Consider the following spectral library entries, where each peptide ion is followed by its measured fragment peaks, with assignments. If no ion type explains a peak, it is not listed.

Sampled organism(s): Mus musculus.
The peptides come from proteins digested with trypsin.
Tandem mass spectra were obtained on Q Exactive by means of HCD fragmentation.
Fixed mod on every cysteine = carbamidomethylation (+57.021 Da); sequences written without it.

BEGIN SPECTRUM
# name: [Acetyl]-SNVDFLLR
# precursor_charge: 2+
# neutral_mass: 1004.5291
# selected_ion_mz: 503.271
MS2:
72.081 : 231 (immonium V)
86.097 : 317 (immonium L/I)
87.055 : 70 (immonium N)
102.055 : 266 (a1)
120.080 : 182 (immonium F)
158.092 : 59 (y1-NH3)
175.118 : 489 (y1)
216.097 : 67 (a2)
226.081 : 487 (b2-H2O)
227.065 : 234 (b2-NH3)
244.092 : 693 (b2)
263.102 : 77 (internal-DF)
271.176 : 162 (y2-NH3)
288.202 : 232 (y2)
376.186 : 90 (internal-DFL)
384.260 : 65 (y3-NH3)
401.286 : 257 (y3)
548.354 : 992 (y4)
663.381 : 999 (y5)
762.449 : 536 (y6)
876.492 : 53 (y7)
END SPECTRUM
Reliability: fairly confident, 90%